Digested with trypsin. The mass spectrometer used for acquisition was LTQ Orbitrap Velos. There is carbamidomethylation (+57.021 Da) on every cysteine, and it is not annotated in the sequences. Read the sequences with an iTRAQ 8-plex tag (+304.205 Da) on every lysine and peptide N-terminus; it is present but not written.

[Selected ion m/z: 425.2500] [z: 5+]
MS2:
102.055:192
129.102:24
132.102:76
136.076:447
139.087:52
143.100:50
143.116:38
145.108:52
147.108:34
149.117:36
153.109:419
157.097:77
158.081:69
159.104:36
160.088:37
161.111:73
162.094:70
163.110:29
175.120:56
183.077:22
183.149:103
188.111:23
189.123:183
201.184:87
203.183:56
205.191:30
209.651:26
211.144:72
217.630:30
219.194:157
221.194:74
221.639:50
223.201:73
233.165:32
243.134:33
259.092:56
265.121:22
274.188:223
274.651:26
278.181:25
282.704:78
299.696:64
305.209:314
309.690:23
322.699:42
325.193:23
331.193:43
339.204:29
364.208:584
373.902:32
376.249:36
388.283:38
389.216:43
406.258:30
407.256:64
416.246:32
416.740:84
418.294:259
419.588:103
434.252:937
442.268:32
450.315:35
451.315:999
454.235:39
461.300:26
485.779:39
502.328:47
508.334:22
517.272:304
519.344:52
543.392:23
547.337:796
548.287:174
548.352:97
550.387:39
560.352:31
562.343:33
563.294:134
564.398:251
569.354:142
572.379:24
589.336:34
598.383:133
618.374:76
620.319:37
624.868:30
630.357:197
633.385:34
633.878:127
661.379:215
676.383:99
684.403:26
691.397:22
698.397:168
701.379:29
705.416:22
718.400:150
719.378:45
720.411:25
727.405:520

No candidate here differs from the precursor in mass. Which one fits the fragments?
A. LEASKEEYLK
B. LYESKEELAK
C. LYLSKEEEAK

The answer is LEASKEEYLK, option A.

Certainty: 90%
Peaks accounted for:
| m/z | ion |
|---|---|
| 102.055 | E immonium |
| 136.076 | Y immonium |
| 274.188 | y(2)-NH3^2 |
| 282.704 | y(2)^2 |
| 305.209 | intact tag |
| 418.294 | b(1) |
| 451.315 | y(1) |
| 519.344 | a(2) |
| 547.337 | b(2) |
| 560.352 | b(5)-H2O^2 |
| 564.398 | y(2) |
| 569.354 | b(5)^2 |
| 618.374 | b(3) |
| 624.868 | b(6)-H2O^2 |
| 633.878 | b(6)^2 |
| 698.397 | b(7)^2 |
| 720.411 | EASK internal |